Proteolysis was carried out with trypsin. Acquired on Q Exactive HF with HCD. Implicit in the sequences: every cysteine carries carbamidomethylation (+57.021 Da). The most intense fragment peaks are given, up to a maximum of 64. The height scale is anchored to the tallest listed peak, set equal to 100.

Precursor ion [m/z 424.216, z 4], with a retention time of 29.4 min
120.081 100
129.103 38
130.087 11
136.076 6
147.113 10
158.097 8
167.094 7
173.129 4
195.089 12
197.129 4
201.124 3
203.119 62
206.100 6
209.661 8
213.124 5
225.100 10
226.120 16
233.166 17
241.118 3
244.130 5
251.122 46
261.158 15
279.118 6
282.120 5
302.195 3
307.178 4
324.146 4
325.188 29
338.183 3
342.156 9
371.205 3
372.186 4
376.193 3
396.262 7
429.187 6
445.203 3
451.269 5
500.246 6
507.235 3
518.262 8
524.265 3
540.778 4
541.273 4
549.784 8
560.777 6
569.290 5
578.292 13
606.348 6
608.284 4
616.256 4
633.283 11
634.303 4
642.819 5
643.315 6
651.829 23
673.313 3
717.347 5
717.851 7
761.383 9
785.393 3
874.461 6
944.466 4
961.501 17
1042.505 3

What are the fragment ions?
147.113 -> y1+, 518.262 -> y4+, 633.283 -> y5+, 761.383 -> y6+, 874.461 -> y7+, 961.501 -> y8+, 549.784 -> y9++, 578.292 -> y10++, 651.829 -> y11++, 261.158 -> b2+, 717.347 -> b12++, 129.103 -> y1-H2O+, 130.087 -> y1-NH3+, 244.130 -> y2-NH3+, 371.205 -> y3-H2O+, 372.186 -> y3-NH3+, 500.246 -> y4-H2O+, 251.122 -> y4-NH3++, 616.256 -> y5-NH3+, 944.466 -> y8-NH3+, 540.778 -> y9-H2O++, 541.273 -> y9-NH3++, 569.290 -> y10-H2O++, 642.819 -> y11-H2O++, 643.315 -> y11-NH3++, 233.166 -> a2+, 167.094 -> internal-GH-CO, 173.129 -> internal-SL-CO, 195.089 -> internal-GH, 201.124 -> internal-SL, 225.100 -> internal-HS, 279.118 -> internal-FM, 282.120 -> internal-GHS, 338.183 -> internal-HSL, 342.156 -> internal-FGH, 429.187 -> internal-FGHS, 120.081 -> imm F, 717.851 -> b12++ isotope

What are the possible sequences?
* IFMFGHSLKDEQNK - 0.99

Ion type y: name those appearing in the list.
y1, y4, y5, y6, y7, y8, y9, y10 and y11.

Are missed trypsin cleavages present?
Uncut after K9; total 1.

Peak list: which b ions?
b2 and b12.